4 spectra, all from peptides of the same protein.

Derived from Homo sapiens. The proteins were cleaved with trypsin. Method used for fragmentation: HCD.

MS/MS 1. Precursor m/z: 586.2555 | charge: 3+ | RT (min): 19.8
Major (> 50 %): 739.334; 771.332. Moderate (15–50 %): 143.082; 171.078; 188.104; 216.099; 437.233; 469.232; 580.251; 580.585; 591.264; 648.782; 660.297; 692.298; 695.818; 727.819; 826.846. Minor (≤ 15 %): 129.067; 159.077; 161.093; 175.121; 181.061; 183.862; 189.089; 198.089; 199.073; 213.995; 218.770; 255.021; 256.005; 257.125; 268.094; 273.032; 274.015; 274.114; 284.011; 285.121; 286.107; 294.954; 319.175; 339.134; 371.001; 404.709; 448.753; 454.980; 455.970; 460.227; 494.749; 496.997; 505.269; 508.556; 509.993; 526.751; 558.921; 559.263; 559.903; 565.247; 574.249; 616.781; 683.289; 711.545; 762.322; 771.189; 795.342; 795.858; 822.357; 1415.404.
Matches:
1. NTSASDEDERM[+15.9949]SVGSR, secure
Ion assignments: y1 (175.121) | y3 (319.175) | y5 (505.269) | y7^2 (404.709) | y8^2 (469.232) | y9^2 (526.751) | y10^2 (591.264) | y11^2 (648.782) | y12^2 (692.298) | y13^2 (727.819) | y14^2 (771.332) | b2 (216.099) | y8-CH4SO^2 (437.233) | y8-H2O^2 (460.227) | y9-CH4SO^2 (494.749) | y11-CH4SO^2 (616.781) | y12-CH4SO^2 (660.297) | y12-H2O^2 (683.289) | y13-CH4SO^2 (695.818) | y14-CH4SO^2 (739.334) | y14-H2O^2 (762.322) | b2-H2O (198.089) | b2-NH3 (199.073) | b3-H2O (285.121) | b3-NH3 (286.107) | a2 (188.104) | prec-H2O^3 (580.251) | prec-NH3^3 (580.585) | int. SA (159.077) | int. TS-CO (161.093) | int. TS-H2O (171.078) | int. TS (189.089)

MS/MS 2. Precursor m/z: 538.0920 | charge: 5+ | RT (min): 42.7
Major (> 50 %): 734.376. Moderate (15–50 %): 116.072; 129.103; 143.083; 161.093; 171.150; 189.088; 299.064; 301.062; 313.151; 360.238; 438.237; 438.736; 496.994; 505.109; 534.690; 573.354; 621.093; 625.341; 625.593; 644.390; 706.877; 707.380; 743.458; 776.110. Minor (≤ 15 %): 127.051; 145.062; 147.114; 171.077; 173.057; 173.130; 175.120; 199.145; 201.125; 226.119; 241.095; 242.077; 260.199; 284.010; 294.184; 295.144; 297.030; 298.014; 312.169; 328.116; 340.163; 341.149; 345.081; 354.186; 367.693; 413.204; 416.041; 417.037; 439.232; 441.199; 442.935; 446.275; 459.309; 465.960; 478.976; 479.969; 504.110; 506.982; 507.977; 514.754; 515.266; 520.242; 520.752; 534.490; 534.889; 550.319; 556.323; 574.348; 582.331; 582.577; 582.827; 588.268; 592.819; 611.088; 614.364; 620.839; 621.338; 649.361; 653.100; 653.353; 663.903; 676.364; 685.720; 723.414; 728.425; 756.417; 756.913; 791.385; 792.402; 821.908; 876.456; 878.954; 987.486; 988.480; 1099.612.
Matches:
1. STGDGTLGRASEVEVKNEIVANVGKR, secure
Ion assignments: y1 (175.120) | y3 (360.238) | y4 (459.309) | y5 (573.354) | y6 (644.390) | y7 (743.458) | y10 (1099.612) | y10^2 (550.319) | y11^2 (614.364) | y12^2 (663.903) | y12^3 (442.935) | y13^2 (728.425) | y19^3 (685.720) | y20^3 (723.414) | y22^3 (776.110) | b2 (189.088) | y5-NH3 (556.323) | b2-H2O (171.077) | a2 (161.093) | prec-H2O^5 (534.490) | prec-NH3^5 (534.690) | prec-NH3^5 M+1 (534.889)

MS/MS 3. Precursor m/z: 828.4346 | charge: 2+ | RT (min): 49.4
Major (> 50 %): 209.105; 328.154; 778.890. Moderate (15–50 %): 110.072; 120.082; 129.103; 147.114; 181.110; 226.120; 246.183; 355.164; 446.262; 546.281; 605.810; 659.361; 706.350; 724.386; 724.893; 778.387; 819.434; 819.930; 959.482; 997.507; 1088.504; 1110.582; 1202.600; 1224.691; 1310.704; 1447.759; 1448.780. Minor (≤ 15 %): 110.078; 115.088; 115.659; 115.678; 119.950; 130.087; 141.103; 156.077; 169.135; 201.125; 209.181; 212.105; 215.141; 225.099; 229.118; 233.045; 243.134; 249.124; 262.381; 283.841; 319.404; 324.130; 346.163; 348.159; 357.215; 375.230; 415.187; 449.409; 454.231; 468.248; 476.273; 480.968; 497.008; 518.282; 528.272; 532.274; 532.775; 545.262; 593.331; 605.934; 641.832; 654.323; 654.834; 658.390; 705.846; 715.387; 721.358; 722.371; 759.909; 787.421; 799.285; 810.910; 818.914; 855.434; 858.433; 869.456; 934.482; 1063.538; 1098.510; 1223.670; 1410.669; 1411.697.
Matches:
1. HAHSILQFQ[+0.9840]FAEVK, secure
Ion assignments: y1 (147.114) | y2 (246.183) | y3 (375.230) | y4 (446.262) | y5 (593.331) | y6 (722.371) | y7 (869.456) | y8 (997.507) | y9 (1110.582) | y10 (1223.670) | y11 (1310.704) | y12 (1447.759) | y12^2 (724.386) | y13^2 (759.909) | b2 (209.105) | b3 (346.163) | b5 (546.281) | b6 (659.361) | b7 (787.421) | b8 (934.482) | b9 (1063.538) | b9^2 (532.274) | b10^2 (605.810) | b12 (1410.669) | b12^2 (705.846) | y1-H2O (129.103) | y1-NH3 (130.087) | y3-H2O (357.215) | y12-H2O^2 (715.387) | b3-H2O (328.154) | b4-H2O (415.187) | b5-H2O (528.272) | a2 (181.110) | a5 (518.282) | prec-H2O^2 (819.434) | prec-NH3^2 (819.930) | int. SI (201.125) | int. HS (225.099) | int. EV (229.118) | int. Q[+0.9840]FA (348.159) | imm H (110.072) | imm F (120.082) | b9^2 M+1 (532.775) | y12^2 M+1 (724.893)

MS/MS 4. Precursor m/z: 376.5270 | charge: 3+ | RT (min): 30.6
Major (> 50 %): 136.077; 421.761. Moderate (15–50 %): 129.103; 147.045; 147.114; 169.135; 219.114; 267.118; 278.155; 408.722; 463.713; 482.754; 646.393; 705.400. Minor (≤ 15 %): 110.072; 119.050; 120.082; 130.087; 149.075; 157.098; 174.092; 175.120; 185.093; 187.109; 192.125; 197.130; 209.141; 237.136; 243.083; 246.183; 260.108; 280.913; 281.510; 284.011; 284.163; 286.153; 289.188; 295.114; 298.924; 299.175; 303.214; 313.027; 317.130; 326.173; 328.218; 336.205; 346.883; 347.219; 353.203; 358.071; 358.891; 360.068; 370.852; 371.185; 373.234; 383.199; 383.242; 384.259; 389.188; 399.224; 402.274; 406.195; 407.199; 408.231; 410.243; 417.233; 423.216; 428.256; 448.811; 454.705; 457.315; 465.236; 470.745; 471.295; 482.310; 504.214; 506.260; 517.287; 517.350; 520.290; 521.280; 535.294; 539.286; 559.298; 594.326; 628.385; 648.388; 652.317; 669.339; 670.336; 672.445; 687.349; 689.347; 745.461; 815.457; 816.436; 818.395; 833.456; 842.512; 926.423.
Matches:
1. YMQGLKEMK, secure
Ion assignments: y1 (147.114) | y2 (278.155) | y3 (407.199) | y4 (535.294) | y6 (705.400) | y6^2 (353.203) | y7 (833.456) | y7^2 (417.233) | y8^2 (482.754) | b2 (295.114) | y1-H2O (129.103) | y1-NH3 (130.087) | y3-H2O (389.188) | y4-H2O (517.287) | y7-NH3 (816.436) | y7-H2O^2 (408.231) | y7-NH3^2 (408.722) | a2 (267.118) | prec-NH3^3 (370.852) | int. QGL (299.175) | int. MQG (317.130) | int. GLKE (428.256) | imm Y (136.077) | prec-NH3^3 M+1 (371.185)

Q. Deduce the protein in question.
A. Leucine-rich repeat flightless-interacting protein 1 (LRRFIP1, Q32MZ4).

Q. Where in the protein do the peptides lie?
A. NTSASDEDERMSVGSR (64-79), YMQGLKEMK (153-161), HAHSILQFQFAEVK (225-238), STGDGTLGRASEVEVKNEIVANVGKR (290-315).

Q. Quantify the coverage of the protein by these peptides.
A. 8% of the sequence (65 out of 808 residues).